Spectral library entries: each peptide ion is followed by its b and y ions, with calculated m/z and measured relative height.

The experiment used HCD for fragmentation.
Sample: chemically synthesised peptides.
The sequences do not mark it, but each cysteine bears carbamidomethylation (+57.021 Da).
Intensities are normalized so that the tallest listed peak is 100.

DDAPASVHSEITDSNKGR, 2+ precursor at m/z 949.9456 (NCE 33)
175.119	3	y1
231.061	9	b2
232.140	6	y2
302.098	8	b3
360.235	2	y3
399.151	10	b4
470.188	12	b5
474.278	3	y4
557.220	7	b6
561.310	42	y5
622.305	43	y11 2+
656.289	7	b7
671.839	11	y12 2+
676.337	8	y6
715.355	18	y13 2+
777.385	28	y7
793.348	18	b8
799.400	100	y15 2+
834.919	88	y16 2+
880.380	7	b9
890.469	20	y8
892.432	23	y17 2+
1009.422	11	b10
1019.512	25	y9
1106.544	63	y10
1122.506	8	b11
1243.603	70	y11
1338.581	9	b13
1342.671	15	y12
1429.703	9	y13
1500.740	7	y14
1597.793	3	y15

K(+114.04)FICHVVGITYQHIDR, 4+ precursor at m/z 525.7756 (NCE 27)
175.119	13	y1
270.648	15	y4 2+
290.146	9	y2
334.677	6	y5 2+
390.214	5	b2
400.697	29	b5 2+
403.230	22	y3
416.209	6	y6 2+
450.231	28	b6 2+
466.733	20	y7 2+
479.925	11	y12 3+
499.766	12	b7 2+
503.298	4	b3
523.275	10	y8 2+
528.276	4	b8 2+
533.268	17	y13 3+
540.289	40	y4
551.786	67	y9 2+
566.624	4	b13 3+
570.963	28	y14 3+
584.818	5	b9 2+
601.320	100	y10 2+
619.986	22	y15 3+
635.342	12	b10 2+
650.854	14	y11 2+
668.347	16	y5
719.383	13	y12 2+
800.387	23	b5
831.411	11	y6
899.456	4	b6
929.475	4	y15 2+
932.458	22	y7
1102.564	8	y9
1201.632	5	y10

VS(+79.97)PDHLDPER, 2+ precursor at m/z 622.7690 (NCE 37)
175.119	21	y1
383.696	17	y6 2+
401.214	100	y3
441.209	2	y7 2+
489.736	5	y8 2+
516.241	15	y4
629.325	18	y5
766.384	14	y6
881.411	9	y7
978.464	3	y8

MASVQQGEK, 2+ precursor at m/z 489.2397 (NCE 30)
147.113	6	y1
203.085	20	b2
276.155	1	y2
290.117	11	b3
333.177	9	y3
344.685	2	y6 2+
388.201	1	y7 2+
423.719	1	y8 2+
461.235	12	y4
589.294	24	y5
688.362	17	y6
775.394	100	y7
846.432	56	y8

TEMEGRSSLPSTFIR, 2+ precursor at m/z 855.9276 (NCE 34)
175.119	100	y1
231.098	80	b2
288.203	7	y2
362.138	18	b3
435.271	6	y3
491.181	6	b4
536.319	7	y4
610.841	97	y11 2+
704.303	10	b6
720.404	84	y6
740.882	91	y13 2+
833.488	22	y7
920.520	28	y8
991.451	50	b9
1007.552	65	y9
1276.584	11	b12
1423.652	19	b13
1536.736	11	b14

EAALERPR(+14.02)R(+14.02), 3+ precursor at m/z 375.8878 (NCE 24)
189.135	15	y1
201.087	9	b2
228.656	4	y3 2+
272.124	3	b3
306.706	22	y4 2+
371.228	13	y5 2+
427.770	24	y6 2+
456.304	1	y3
463.288	100	y7 2+
469.264	12	b8 2+
498.807	52	y8 2+

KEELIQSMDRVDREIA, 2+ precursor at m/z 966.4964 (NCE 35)
203.139	3	y2
258.145	18	b2
387.187	20	b3
488.283	100	y4
500.271	23	b4
596.293	5	y10 2+
603.310	11	y5
613.356	22	b5
702.378	13	y6
716.864	5	y12 2+
722.859	5	b12 2+
741.414	11	b6
773.406	25	y13 2+
800.909	19	b13 2+
837.928	35	y14 2+
858.479	34	y7
865.431	30	b14 2+
902.449	9	y15 2+
921.973	14	b15 2+
1074.514	14	b9
1230.615	6	b10
1444.710	8	b12

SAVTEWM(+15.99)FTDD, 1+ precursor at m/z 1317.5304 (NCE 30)
359.193	40	b4
488.235	92	b5
497.188	53	y4
644.223	100	y5
674.314	95	b6
821.350	76	b7
830.303	88	y6

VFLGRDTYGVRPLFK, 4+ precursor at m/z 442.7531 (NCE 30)
147.113	23	y1
247.144	9	b2
294.181	7	y2
408.758	2	y7 2+
470.261	14	y12 3+
490.290	2	y8 2+
504.318	3	y4
507.956	89	y13 3+
540.814	4	y9 2+
556.979	100	y14 3+
598.327	1	y10 2+
632.844	2	b11 2+
660.419	2	y5
688.378	63	b6
704.888	17	y12 2+
759.488	1	y6
761.430	10	y13 2+
816.509	7	y7
979.572	1	y8

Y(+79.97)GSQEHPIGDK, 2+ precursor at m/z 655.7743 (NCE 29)
147.113	29	y1
262.140	7	y2
301.058	7	b2
319.161	52	y3
388.090	7	b3
432.245	7	y4
462.233	4	y8 2+
505.749	29	y9 2+
516.149	4	b4
529.298	100	y5
534.259	27	y10 2+
645.192	12	b5
666.357	36	y6
782.250	68	b6
795.400	17	y7
923.458	7	y8
992.387	37	b8
1010.490	4	y9
1164.436	33	b10

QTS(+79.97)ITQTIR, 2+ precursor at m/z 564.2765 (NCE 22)
175.119	18	y1
230.114	15	b2
288.203	9	y2
389.251	31	y3
517.309	30	y4
618.357	100	y5
731.441	8	y6
898.439	23	y7
999.487	7	y8